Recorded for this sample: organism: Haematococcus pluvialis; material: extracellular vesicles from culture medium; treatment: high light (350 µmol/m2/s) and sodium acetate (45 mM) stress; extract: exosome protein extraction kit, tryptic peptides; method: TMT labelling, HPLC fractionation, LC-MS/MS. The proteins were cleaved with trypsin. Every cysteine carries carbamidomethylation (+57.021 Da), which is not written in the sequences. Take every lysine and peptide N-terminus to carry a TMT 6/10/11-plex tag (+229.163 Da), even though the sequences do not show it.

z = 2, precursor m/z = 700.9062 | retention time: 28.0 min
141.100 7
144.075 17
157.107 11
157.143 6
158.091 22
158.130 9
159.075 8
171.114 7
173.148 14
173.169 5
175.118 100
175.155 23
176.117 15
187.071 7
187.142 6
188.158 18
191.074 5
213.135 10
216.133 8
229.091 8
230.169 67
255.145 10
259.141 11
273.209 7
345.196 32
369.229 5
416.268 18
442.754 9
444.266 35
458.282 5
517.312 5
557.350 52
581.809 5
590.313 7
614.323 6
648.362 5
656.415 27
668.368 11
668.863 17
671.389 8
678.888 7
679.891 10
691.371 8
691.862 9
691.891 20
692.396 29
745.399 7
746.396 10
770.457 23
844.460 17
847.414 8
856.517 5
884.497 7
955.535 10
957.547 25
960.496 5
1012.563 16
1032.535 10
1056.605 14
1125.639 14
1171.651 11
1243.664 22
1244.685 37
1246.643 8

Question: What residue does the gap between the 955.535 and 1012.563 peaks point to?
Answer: That is a gap of 57.028, so it matches glycine (G) (residue mass 57.021).

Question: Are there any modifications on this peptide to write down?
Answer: No modification to report.

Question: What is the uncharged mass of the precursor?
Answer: 1399.798 Da, which is the difference m/z − 1.00728 multiplied by 2.

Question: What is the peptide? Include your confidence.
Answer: DVLVNNAGITR
Certainty: 99%

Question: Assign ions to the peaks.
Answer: 157.107: y1-H2O; 158.091: y1-NH3; 171.114: int. GI; 175.118: y1; 229.091: int. NN; 230.169: cleaved tag; 259.141: y2-NH3; 345.196: b1; 416.268: a2; 444.266: b2; 517.312: y5; 557.350: b3; 614.323: y6-NH3; 656.415: b4; 691.891: p-H2O^2; 692.396: p-NH3^2; 745.399: y7; 770.457: b5; 844.460: y8; 884.497: b6; 955.535: b7; 957.547: y9; 1012.563: b8; 1056.605: y10; 1125.639: b9

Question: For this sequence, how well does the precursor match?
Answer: The expected m/z is 700.9066, making the error -0.5 ppm.

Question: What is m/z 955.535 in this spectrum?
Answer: Peak m/z 955.535 -> b7: the first 7 residues (DVLVNNA), charge 1+.